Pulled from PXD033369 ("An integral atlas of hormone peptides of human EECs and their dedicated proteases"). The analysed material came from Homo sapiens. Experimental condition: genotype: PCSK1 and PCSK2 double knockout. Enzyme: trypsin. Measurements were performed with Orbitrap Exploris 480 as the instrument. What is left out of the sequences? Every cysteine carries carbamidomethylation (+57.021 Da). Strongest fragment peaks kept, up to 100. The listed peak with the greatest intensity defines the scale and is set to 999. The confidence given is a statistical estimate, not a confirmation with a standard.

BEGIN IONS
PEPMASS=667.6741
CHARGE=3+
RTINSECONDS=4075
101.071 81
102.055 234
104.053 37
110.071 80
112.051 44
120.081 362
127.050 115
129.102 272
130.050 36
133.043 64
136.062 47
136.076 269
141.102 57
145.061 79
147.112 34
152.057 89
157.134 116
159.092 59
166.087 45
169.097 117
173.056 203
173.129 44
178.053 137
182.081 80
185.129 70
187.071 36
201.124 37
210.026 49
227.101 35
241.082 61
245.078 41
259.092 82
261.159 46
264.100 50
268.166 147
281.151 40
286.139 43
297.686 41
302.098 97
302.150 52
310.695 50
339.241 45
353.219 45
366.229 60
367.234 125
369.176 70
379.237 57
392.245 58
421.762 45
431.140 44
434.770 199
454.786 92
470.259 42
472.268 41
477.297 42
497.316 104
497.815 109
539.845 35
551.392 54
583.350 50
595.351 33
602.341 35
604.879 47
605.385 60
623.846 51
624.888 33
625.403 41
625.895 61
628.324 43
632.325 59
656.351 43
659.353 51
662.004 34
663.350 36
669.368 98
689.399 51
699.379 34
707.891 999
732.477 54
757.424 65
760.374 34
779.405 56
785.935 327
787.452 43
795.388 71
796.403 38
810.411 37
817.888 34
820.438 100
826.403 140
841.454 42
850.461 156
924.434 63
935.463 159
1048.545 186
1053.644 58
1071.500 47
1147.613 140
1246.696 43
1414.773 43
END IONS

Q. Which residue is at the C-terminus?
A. That is lysine (K).

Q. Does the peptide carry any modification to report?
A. No, there is none to report.

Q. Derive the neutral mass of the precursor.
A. Result 2000.000 Da; calc: (m/z − 1.00728) × 3.

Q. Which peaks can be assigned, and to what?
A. 147.112 [y1], 689.399 [y6], 820.438 [y7], 935.463 [y8], 1048.545 [y9], 1147.613 [y10], 623.846 [y11^2+], 1414.773 [y13], 707.891 [y13^2+], 757.424 [y14^2+], 785.935 [y15^2+], 850.461 [y16^2+], 173.056 [b2], 302.098 [b3], 431.140 [b4], 129.102 [y1-H2O], 699.379 [y13-NH3^2+], 841.454 [y16-H2O^2+], 145.061 [a2], 268.166 [int VPA], 286.139 [int EGV], 367.234 [int VPAV], 102.055 [E immonium], 104.053 [M immonium]

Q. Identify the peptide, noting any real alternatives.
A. GDEEGVPAVVIDMSGLREK - secure, 99%

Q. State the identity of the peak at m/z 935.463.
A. You are looking at y8 at m/z 935.463, which corresponds to the last 8 residues (DMSGLREK), charge 1+.

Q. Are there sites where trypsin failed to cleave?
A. The peptide has 1, after R17.